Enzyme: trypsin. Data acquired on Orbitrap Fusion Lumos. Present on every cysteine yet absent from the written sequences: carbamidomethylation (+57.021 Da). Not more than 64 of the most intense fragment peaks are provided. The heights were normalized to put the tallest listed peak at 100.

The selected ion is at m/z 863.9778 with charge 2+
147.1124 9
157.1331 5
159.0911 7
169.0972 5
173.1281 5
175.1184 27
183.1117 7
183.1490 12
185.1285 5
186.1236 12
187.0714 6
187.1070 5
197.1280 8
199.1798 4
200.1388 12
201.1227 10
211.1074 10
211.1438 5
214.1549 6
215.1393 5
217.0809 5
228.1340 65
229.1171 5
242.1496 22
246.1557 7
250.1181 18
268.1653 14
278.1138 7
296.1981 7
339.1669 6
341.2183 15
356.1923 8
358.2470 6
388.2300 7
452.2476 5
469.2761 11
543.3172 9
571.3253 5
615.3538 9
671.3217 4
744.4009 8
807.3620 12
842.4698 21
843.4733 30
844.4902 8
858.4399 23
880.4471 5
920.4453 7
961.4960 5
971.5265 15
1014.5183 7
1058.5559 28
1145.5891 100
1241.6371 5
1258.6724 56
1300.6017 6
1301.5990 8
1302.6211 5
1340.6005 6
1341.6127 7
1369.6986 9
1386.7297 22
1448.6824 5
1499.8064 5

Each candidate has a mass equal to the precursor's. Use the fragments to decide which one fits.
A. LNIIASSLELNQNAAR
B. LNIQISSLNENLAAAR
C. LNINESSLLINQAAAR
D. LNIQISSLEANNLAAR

Answer: B

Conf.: near certain, 99%
Fragment ions: 157.1331 int(LA-CO), 173.1281 int(IS-CO), 175.1184 y1, 183.1117 int(IS-H2O), 185.1285 int(LA), 200.1388 a2, 201.1227 int(IS), 211.1074 b2-NH3, 214.1549 int(IQ-CO), 228.1340 b2, 242.1496 int(IQ), 246.1557 y2, 341.2183 b3, 356.1923 int(NIQ), 388.2300 y4, 452.2476 b4-NH3, 469.2761 b4, 615.3538 y6, 744.4009 y7, 858.4399 y8, 971.5265 y9, 1058.5559 y10, 1145.5891 y11, 1241.6371 y12-NH3, 1258.6724 y12, 1369.6986 y13-NH3, 1386.7297 y13, 1499.8064 y14